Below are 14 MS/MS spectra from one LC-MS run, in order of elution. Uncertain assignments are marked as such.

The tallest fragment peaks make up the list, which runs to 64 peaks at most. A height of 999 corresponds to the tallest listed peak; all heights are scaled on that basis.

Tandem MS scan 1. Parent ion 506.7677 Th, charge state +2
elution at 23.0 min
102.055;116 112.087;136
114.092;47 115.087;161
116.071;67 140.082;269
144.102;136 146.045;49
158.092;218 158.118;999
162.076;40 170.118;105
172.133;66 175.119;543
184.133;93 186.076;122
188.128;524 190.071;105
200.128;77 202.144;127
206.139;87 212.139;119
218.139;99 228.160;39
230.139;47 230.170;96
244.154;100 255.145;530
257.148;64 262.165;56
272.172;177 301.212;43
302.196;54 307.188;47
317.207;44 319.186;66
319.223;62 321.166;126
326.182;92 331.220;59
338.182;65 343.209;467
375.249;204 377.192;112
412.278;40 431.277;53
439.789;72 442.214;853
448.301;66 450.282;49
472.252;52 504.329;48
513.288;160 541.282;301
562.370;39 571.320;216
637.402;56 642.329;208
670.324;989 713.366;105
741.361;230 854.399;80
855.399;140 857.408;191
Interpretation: [+229.1629]-D[-18.0106]DVEAPR 0.45 / [+229.1629]-DD[-18.0106]VEAPR 0.45
Too few site-determining ions to place the modification firmly.
Ions assigned, taking the likeliest candidate:
102.055,immonium E
112.087,immonium R-NH3
158.092,y1-NH3
175.119,y1
230.170,intact tag
255.145,y2-NH3
272.172,y2
326.182,y3-NH3
343.209,y3
442.214,b2
472.252,y4
513.288,a3
541.282,b3
571.320,y5
642.329,a4
670.324,b4
713.366,a5
741.361,b5

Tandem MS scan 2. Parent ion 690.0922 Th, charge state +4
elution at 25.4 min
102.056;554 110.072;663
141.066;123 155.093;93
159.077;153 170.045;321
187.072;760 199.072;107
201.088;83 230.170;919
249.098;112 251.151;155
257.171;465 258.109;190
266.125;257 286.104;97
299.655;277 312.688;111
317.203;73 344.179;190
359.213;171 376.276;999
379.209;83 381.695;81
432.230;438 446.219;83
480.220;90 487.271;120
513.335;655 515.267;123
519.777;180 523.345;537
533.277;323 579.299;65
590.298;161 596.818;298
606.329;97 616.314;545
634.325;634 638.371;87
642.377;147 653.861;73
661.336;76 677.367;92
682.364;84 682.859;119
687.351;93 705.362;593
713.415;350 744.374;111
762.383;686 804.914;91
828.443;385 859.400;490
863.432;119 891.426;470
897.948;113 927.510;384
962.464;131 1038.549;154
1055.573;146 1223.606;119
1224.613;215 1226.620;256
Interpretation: [+229.1629]-SDTTAGEAGESSELHQVDAEHK[+229.1629] selected as M+1 0.99
Elemental formula: C108[13C]8H184N30[15N]2O45 | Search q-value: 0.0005 | Order taken from the database: G9-E10, S11-L14
Ions assigned:
102.056,immonium E
110.072,immonium H
159.077,internal GE-CO
187.072,internal GE
201.088,internal EA
230.170,intact tag
251.151,internal LH
257.171,y2(2+)
258.109,internal AGE
266.125,internal HQ
312.688,y3-H2O(2+)
317.203,b1
376.276,y1
379.209,internal LHQ
432.230,b2
480.220,internal HQVD
513.335,y2
515.267,b3-H2O
519.777,y7-NH3(2+)
533.277,b3
596.818,y8(2+)
606.329,a4
616.314,b4-H2O
634.325,b4
642.377,y3
677.367,a5
687.351,b5-H2O
705.362,b5
713.415,y4
744.374,b6-H2O
762.383,b6
804.914,y12(2+)
828.443,y5
863.432,a7
891.426,b7
897.948,y14(2+)
927.510,y6
962.464,b8
1038.549,y7-NH3
1055.573,y7

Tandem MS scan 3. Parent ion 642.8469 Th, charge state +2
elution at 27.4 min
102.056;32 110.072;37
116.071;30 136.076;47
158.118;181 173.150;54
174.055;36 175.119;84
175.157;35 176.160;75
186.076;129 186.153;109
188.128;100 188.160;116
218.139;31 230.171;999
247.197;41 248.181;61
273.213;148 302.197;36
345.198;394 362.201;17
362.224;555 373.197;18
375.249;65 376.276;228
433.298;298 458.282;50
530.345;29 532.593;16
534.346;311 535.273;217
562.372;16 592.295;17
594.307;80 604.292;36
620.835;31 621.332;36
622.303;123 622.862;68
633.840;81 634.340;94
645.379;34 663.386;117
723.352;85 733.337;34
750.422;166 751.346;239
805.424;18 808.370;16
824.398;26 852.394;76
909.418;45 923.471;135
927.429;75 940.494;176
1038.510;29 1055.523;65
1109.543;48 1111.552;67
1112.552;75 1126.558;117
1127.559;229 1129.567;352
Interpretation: [+229.1629]-DW[+3.9949]SETGK[+229.1629] 0.90
Elemental formula: C50[13C]8H91N11[15N]2O19 | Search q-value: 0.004 | Order taken from the database: none
Ions assigned:
102.056,immonium E
230.171,intact tag
345.198,b1
376.276,y1
433.298,y2
534.346,y3
535.273,b2
594.307,a3
604.292,b3-H2O
622.303,b3
633.840,parent-H2O(2+)
634.340,parent-H2O(2+) M+1
645.379,y4-H2O
663.386,y4
723.352,a4
733.337,b4-H2O
750.422,y5
751.346,b4
824.398,a5
852.394,b5
909.418,b6
923.471,y6-NH3
940.494,y6

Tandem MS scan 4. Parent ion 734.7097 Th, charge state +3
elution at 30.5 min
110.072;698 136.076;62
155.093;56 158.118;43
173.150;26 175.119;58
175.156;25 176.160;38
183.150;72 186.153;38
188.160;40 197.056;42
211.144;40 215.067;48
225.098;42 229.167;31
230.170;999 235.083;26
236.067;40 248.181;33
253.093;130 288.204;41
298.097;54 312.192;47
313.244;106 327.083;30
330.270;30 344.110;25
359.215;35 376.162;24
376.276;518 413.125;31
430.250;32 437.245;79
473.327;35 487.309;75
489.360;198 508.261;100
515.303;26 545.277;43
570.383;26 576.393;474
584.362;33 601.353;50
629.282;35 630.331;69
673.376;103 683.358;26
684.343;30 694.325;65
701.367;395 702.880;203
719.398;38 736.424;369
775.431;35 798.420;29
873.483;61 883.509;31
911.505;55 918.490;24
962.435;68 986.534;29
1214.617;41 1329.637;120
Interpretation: [+229.1629]-NEK[+100.0160]PLTSDDHC[+57.0215]SLK[+229.1629] 0.90
Elemental formula: C87[13C]8H154N22[15N]2O33S | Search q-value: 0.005 | Order taken from the database: N1-K3, T6-D8
Ions assigned:
110.072,immonium H
183.150,internal PL-CO
211.144,internal PL
225.098,internal DH-CO
230.170,intact tag
253.093,internal DH
298.097,internal HC[+57.0215]
312.192,internal PLT
376.276,y1
413.125,internal DHC[+57.0215]
437.245,y5(2+)
489.360,y2
576.393,y3
629.282,internal PLTSDD
673.376,a3
683.358,b3-H2O
684.343,b3-NH3
701.367,b3
719.398,y4-NH3
736.424,y4
798.420,b4
873.483,y5
883.509,a5
911.505,b5
1214.617,b8
1329.637,b9

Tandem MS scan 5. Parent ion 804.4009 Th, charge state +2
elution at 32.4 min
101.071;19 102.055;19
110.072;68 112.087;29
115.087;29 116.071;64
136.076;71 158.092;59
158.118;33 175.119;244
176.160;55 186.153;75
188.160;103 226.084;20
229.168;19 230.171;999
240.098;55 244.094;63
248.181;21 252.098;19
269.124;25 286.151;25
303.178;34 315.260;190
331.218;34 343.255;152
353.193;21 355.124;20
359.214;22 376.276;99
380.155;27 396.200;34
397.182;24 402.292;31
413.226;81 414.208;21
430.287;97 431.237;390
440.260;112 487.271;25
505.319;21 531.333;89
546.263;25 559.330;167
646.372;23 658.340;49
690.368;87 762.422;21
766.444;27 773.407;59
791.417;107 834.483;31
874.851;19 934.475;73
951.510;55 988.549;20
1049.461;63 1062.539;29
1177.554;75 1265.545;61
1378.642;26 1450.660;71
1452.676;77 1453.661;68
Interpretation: [+229.1629]-LSEMTE[+14.0157]QDQQR 0.90
Elemental formula: C62[13C]4H111N18[15N]O25S | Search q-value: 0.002 | Order taken from the database: none
Ions assigned:
101.071,immonium Q
102.055,immonium E
112.087,immonium R-NH3
158.092,y1-NH3
175.119,y1
230.171,intact tag
244.094,internal QD
286.151,y2-NH3
303.178,y2
315.260,a1
343.255,b1
402.292,a2
413.226,y3-H2O
414.208,y3-NH3
430.287,b2
431.237,y3
531.333,a3
546.263,y4
559.330,b3
690.368,b4
773.407,b5-H2O
791.417,b5
934.475,b6
1049.461,y8
1062.539,b7
1177.554,b8
1265.545,y10

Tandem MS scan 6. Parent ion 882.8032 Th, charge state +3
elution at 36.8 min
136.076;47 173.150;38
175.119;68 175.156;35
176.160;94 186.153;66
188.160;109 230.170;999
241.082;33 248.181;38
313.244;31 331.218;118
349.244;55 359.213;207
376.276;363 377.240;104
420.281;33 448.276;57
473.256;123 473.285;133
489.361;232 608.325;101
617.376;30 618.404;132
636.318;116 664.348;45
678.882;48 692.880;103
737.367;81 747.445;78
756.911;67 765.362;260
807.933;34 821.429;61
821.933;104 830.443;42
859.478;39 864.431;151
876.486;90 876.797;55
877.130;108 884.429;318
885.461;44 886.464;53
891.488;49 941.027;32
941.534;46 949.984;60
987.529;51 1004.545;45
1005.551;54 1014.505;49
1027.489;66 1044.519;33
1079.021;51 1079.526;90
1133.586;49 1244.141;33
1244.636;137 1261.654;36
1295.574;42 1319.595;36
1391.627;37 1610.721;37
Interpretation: [+229.1629]-ENYEVYK[+229.1629]QEQEEELK[+229.1629] selected as M+1 0.99
Elemental formula: C109[13C]12H188N23[15N]3O39 | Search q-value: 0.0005 | Order taken from the database: none
Ions assigned:
136.076,immonium Y
230.170,intact tag
331.218,a1
359.213,b1
376.276,y1
473.256,b2
489.361,y2
608.325,a3
618.404,y3
636.318,b3
692.880,b7(2+)
737.367,a4
747.445,y4
756.911,b8(2+)
765.362,b4
821.429,b9(2+)
821.933,b9(2+) M+1
864.431,b5
876.486,y5
876.797,parent-NH3(3+)
877.130,parent-NH3(3+) M+1
885.461,b10(2+)
891.488,y10(2+)
941.027,y11(2+)
941.534,y11(2+) M+1
949.984,b11(2+)
987.529,y6-NH3
1004.545,y6
1005.551,y12(2+)
1014.505,b12(2+)
1027.489,b6
1079.021,b13(2+)
1079.526,b13(2+) M+1
1133.586,y7
1261.654,y8

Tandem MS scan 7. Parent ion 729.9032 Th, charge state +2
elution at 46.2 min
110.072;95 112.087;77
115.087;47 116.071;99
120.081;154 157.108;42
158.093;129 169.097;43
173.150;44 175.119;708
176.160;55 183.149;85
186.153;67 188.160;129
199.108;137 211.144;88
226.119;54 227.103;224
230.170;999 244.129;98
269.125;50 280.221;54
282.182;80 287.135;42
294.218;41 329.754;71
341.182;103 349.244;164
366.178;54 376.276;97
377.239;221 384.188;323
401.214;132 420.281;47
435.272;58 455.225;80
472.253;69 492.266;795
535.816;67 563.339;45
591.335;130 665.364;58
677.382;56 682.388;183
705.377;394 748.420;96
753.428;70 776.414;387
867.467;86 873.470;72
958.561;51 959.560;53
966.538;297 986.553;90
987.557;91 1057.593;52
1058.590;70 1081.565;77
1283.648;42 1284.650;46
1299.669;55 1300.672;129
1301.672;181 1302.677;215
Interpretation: [+229.1629]-FDVNAPLAPER selected as M+1 0.99
Elemental formula: C63[13C]4H105N16[15N]O19 | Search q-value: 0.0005 | Order taken from the database: P9-E10
Ions assigned:
112.087,immonium R-NH3
120.081,immonium F
157.108,y1-H2O
158.093,y1-NH3
169.097,internal AP
175.119,y1
183.149,internal PL-CO
199.108,internal PE-CO
211.144,internal PL
227.103,internal PE
230.170,intact tag
282.182,internal APL
287.135,y2-NH3
349.244,a1
377.239,b1
384.188,y3-NH3
401.214,y3
455.225,y4-NH3
472.253,y4
492.266,b2
563.339,a3
591.335,b3
665.364,y6-NH3
677.382,a4
682.388,y6
705.377,b4
748.420,a5
753.428,y7
776.414,b5
867.467,y8
873.470,b6
958.561,a7
959.560,a7 M+1
966.538,y9
986.553,b7
987.557,b7 M+1
1057.593,b8
1058.590,b8 M+1
1081.565,y10

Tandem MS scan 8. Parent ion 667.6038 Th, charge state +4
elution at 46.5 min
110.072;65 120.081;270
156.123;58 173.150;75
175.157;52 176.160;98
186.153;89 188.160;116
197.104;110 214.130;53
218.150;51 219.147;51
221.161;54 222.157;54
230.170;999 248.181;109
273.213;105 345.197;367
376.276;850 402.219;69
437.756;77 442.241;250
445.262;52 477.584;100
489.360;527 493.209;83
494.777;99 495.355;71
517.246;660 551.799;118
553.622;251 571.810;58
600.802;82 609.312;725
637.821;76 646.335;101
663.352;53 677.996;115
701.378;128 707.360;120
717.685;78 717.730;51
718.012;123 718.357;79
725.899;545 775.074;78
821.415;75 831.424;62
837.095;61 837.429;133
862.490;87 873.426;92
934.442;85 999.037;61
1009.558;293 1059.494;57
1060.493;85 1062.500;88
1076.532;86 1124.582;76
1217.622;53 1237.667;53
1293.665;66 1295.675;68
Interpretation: [+229.1629]-DGDK[+229.1629]NNDGRIDFD[-18.0106]EFLK[+229.1629] 0.75 / [+229.1629]-DGDK[+229.1629]NNDGRIDFDE[-18.0106]FLK[+229.1629] 0.10
Too few site-determining ions to place the modification firmly.
Ions assigned, taking the likeliest candidate:
120.081,immonium F
214.130,internal GR
230.170,intact tag
345.197,b1
376.276,y1
402.219,b2
437.756,b4(2+)
442.241,internal DGRI
477.584,b9(3+)
489.360,y2
494.777,b5(2+)
517.246,b3
551.799,b6(2+)
553.622,b11(3+)
600.802,b7-NH3(2+)
609.312,b7(2+)
637.821,b8(2+)
663.352,parent-NH3(4+)
677.996,b14(3+)
701.378,internal DK[+229.1629]NN
707.360,b9-NH3(2+)
717.730,y14(3+)
725.899,y10(2+)
775.074,y16(3+)
821.415,b11-NH3(2+)
831.424,y12-H2O(2+)
862.490,y5
1009.558,y6
1124.582,y7
1217.622,b7
1237.667,y8

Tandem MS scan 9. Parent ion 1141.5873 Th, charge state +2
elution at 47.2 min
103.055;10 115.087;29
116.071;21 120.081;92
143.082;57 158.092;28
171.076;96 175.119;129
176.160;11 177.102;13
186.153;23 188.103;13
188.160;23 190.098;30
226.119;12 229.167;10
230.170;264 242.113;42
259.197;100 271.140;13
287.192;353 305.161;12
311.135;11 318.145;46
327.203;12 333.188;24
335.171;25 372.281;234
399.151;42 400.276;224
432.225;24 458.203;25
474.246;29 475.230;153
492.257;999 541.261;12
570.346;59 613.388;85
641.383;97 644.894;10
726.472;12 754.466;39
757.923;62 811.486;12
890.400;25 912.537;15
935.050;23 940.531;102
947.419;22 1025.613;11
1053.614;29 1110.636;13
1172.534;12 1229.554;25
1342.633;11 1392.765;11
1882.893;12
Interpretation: [+229.1629]-GLP[+15.9949]GALGEIGPQGP[+15.9949]P[+15.9949]GDP[+15.9949]GFR 0.75
Ions assigned:
120.081,immonium F
143.082,internal P[+15.9949]G-CO
158.092,y1-NH3
171.076,internal P[+15.9949]G
175.119,y1
226.119,internal PQ
230.170,intact tag
242.113,internal P[+15.9949]GA
259.197,a1
287.192,b1
305.161,y2-NH3
318.145,internal P[+15.9949]GF
372.281,a2
399.151,internal P[+15.9949]P[+15.9949]GD
400.276,b2
474.246,y4-H2O
475.230,y4-NH3
492.257,y4
541.261,internal P[+15.9949]GALGE
570.346,b4
613.388,a5
641.383,b5
726.472,a6
754.466,b6
811.486,b7
890.400,y8
912.537,a8
940.531,b8
947.419,y9
1025.613,a9
1053.614,b9
1110.636,b10
1172.534,y11
1229.554,y12
1342.633,y13
1392.765,b13
1882.893,y19

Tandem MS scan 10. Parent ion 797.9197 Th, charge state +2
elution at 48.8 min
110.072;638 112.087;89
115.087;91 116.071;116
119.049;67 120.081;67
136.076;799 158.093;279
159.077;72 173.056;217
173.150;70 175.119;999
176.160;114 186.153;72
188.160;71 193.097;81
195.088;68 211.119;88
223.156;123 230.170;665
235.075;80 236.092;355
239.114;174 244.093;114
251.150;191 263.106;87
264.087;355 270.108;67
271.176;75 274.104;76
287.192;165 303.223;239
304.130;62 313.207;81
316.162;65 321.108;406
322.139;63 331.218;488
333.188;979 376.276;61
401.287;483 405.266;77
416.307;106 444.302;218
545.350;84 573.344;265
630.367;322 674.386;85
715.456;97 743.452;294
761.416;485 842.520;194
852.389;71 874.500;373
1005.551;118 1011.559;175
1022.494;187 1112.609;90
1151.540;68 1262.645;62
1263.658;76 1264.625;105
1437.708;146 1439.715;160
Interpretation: [+229.1629]-TIEGIVM[+31.9898]AADSAR 0.90
Elemental formula: C63[13C]4H116N17[15N]O24S | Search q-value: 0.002 | Order taken from the database: A8-D10, S11-A12
Ions assigned:
112.087,immonium R-NH3
158.093,y1-NH3
175.119,y1
230.170,intact tag
274.104,internal ADS
303.223,a1
316.162,y3-NH3
331.218,b1
333.188,y3
416.307,a2
444.302,b2
545.350,a3
573.344,b3
630.367,b4
715.456,a5
743.452,b5
842.520,b6
852.389,y8
1005.551,b7
1022.494,y10
1151.540,y11
1262.645,b10
1263.658,b10 M+1
1264.625,y12

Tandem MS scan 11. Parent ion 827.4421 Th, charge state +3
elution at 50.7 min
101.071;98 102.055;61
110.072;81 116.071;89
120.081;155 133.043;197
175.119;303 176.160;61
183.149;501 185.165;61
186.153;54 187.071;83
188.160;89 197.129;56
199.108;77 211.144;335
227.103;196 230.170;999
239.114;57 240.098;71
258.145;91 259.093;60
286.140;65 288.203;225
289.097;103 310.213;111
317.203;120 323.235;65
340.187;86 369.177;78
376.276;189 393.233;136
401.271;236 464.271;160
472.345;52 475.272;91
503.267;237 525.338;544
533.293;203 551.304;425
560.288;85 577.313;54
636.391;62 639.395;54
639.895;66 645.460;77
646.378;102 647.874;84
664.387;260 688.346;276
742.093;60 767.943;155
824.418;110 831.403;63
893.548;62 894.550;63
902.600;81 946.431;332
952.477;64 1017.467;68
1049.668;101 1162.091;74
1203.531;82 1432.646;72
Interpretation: [+229.1629]-SGEGQE[+14.0157]DAGELDFSGLLK[+229.1629]R 0.90
Elemental formula: C101[13C]8H176N26[15N]2O37 | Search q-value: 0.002 | Order taken from the database: G2-E3, G9-E10, L11-D12, S14-L16, L17-K18
Ions assigned:
101.071,immonium Q
102.055,immonium E
120.081,immonium F
175.119,y1
230.170,intact tag
258.145,internal SGL
317.203,b1
323.235,y3(2+)
475.272,a3
503.267,b3
525.338,y7(2+)
560.288,b4
639.395,y9(2+)
639.895,y9(2+) M+1
645.460,y3
688.346,b5
767.943,y12(2+)
831.403,b6
902.600,y6
946.431,b7
1017.467,b8
1049.668,y7
1203.531,b10

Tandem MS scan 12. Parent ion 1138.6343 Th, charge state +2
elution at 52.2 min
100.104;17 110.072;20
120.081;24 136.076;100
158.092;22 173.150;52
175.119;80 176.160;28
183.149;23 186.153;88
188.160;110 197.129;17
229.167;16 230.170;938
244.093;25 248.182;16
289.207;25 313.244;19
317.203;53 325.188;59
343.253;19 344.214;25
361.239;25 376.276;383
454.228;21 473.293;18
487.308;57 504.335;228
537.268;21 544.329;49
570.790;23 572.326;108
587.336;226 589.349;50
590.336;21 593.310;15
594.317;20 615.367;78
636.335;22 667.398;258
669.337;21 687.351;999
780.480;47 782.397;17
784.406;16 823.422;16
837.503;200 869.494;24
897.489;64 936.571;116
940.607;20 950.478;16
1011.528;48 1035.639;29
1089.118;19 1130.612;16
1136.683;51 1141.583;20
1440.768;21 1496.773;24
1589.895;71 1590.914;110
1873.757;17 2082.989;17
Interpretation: [+229.1629]-NK[+100.0160]DPLNETVVGLYQK[+229.1629] 0.90
Elemental formula: C96[13C]8H168N22[15N]2O32 | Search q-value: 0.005 | Order taken from the database: none
Ions assigned:
136.076,immonium Y
230.170,intact tag
244.093,internal NE
325.188,internal PLN
344.214,b1
376.276,y1
454.228,internal PLNE
487.308,y2-NH3
504.335,y2
544.329,a2
570.790,b7(2+)
572.326,b2
667.398,y3
669.337,b3-H2O
687.351,b3
780.480,y4
784.406,b4
837.503,y5
869.494,a5
897.489,b5
936.571,y6
1011.528,b6
1035.639,y7
1136.683,y8
1496.773,b11

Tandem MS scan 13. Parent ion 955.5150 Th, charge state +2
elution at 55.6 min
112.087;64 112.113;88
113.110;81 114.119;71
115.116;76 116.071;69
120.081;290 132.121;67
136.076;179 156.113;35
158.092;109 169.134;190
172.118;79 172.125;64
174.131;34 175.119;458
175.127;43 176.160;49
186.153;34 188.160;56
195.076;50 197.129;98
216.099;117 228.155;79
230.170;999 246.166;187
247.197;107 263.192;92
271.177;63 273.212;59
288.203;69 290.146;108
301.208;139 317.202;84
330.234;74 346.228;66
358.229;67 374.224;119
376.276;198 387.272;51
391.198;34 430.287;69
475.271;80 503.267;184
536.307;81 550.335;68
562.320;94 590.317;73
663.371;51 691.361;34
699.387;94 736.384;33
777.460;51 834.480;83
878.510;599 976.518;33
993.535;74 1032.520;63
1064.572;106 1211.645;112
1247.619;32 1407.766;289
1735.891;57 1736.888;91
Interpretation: no confident match

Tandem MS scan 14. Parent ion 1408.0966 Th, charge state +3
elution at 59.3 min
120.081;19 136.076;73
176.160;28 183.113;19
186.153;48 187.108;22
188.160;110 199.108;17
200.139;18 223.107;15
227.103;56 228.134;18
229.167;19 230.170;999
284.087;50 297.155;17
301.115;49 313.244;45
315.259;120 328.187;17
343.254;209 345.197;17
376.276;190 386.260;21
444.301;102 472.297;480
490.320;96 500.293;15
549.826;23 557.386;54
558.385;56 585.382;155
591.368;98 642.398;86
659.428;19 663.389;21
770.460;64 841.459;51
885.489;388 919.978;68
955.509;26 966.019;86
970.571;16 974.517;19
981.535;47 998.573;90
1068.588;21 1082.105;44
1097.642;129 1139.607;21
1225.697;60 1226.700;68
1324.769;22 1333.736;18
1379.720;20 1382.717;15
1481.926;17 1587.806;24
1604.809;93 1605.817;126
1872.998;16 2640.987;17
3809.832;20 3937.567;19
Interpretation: [+229.1629]-LEIGQDLVQVSVAQYADTVK[+229.1629]PEFYLNSYTNK[+229.1629] selected as M+2 0.85 / [+229.1629]-LEIGQDLVQVSVAQ[+0.9840]YADTVK[+229.1629]PEFYLNSYTNK[+229.1629] selected as M+1 0.10
The 1 Da shift has two readings: isotope or deamidation.
Elemental formula: C184[13C]12H306N41[15N]3O58 | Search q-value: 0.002 | Order taken from the database: S11-V19, P21-Y24, S27-Y28
Ions assigned, taking the likeliest candidate:
120.081,immonium F
136.076,immonium Y
187.108,internal VS
199.108,internal PE-CO
200.139,internal VQ-CO
227.103,internal PE
228.134,internal VQ
230.170,intact tag
301.115,internal GQD
315.259,a1
328.187,internal DLV
343.254,b1
376.276,y1
444.301,a2
472.297,b2
490.320,y2
557.386,a3
558.385,internal TVK[+229.1629]
585.382,b3
591.368,y3
642.398,b4
770.460,b5
841.459,y5
885.489,b6
955.509,y6
970.571,a7
981.535,y12(2+)
998.573,b7
1068.588,y7
1097.642,b8
1225.697,b9
1226.700,b9 M+1
1324.769,b10
1587.806,y11-NH3
1604.809,y11
1605.817,y11 M+1

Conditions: This one is from Mus musculus. Sample conditions: strain: C57BL/6 background; material: tibialis anterior muscle; health: mixed: healthy and Duchenne muscular dystrophy models; time: 80 weeks of age; multiplexed genotypes: wild type, mdx, mdx52 (3 mice each); fraction: IEF fraction 34. Proteins were digested with trypsin. Instrument: Q Exactive; fragmentation: HCD.